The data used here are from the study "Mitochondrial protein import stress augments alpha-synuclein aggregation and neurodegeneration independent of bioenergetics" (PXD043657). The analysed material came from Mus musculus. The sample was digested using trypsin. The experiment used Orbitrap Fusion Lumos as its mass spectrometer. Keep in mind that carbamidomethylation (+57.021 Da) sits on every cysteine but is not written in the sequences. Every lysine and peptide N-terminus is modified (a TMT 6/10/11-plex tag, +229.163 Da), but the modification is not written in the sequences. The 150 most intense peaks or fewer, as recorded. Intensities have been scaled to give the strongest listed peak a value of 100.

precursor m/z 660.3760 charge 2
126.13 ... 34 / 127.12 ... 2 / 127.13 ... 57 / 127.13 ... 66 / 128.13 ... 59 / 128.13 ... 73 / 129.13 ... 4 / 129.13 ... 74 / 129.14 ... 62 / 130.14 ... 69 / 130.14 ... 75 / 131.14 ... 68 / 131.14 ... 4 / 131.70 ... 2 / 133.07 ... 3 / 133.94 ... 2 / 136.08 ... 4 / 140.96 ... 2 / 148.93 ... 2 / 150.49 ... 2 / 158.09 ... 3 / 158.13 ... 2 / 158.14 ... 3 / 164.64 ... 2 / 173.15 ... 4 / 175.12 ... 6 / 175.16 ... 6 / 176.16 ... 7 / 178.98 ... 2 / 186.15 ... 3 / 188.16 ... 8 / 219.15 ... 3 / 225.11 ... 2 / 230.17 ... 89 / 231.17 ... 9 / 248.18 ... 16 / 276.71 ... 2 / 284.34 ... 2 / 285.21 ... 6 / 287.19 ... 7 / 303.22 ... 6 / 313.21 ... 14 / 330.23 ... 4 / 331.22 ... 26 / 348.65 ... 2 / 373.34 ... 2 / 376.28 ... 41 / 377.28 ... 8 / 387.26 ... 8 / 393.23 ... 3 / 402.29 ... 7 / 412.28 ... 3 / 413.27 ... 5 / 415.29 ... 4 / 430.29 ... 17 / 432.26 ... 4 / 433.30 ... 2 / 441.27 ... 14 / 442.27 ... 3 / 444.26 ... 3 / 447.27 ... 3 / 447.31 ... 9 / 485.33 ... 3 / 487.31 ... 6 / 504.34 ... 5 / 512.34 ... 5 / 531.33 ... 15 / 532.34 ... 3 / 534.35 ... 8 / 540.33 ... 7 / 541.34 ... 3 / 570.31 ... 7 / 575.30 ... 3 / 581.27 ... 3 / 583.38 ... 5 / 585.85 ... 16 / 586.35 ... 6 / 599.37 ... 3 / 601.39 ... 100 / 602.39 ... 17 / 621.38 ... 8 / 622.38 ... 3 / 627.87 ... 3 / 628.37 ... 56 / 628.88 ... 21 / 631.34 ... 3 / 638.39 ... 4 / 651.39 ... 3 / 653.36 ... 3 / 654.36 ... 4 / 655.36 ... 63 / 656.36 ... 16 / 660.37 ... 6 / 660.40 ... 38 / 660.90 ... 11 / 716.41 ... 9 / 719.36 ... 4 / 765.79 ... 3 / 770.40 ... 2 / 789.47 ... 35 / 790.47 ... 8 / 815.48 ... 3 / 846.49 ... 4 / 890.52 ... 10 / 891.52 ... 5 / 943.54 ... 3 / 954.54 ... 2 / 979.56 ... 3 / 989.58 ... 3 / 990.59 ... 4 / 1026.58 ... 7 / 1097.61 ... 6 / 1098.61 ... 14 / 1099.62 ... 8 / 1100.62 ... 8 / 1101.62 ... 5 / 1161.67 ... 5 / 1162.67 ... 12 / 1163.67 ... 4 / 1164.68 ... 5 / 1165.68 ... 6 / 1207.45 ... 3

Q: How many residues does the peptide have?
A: Residue count: 7.

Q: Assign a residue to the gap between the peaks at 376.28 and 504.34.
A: The interval measures 128.06 and matches glutamine (Q), residue mass 128.06.

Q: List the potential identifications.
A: M(ox)QVDPQK
Reliability: near certain

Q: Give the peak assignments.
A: 126.13 reporter ion, 127.12 reporter ion, 127.13 reporter ion, 127.13 reporter ion, 128.13 reporter ion, 128.13 reporter ion, 129.13 reporter ion, 129.13 reporter ion, 129.14 reporter ion, 130.14 reporter ion, 130.14 reporter ion, 131.14 reporter ion, 131.14 reporter ion, 230.17 whole tag, 231.17 whole tag isotope, 376.28 y1, 377.28 y1 isotope, 441.27 b2-CH4SO, 442.27 b2-CH4SO isotope, 487.31 y2-NH3, 504.34 y2, 540.33 b3-CH4SO, 541.34 b3-CH4SO isotope, 583.38 y3-H2O, 601.39 y3, 602.39 y3 isotope, 628.37 precursor-CH4SO++, 628.88 precursor-CH4SO++ isotope, 655.36 b4-CH4SO, 656.36 b4-CH4SO isotope, 716.41 y4, 719.36 b4, 815.48 y5, 943.54 y6
Likely co-fragmented peptide: TVTPASSAK, charge 2, m/z 660.40; its peaks: 430.29 b2, 447.31 y2, 531.33 b3, 534.35 y3, 621.38 y4, 789.47 y6, 890.52 y7, 989.58 y8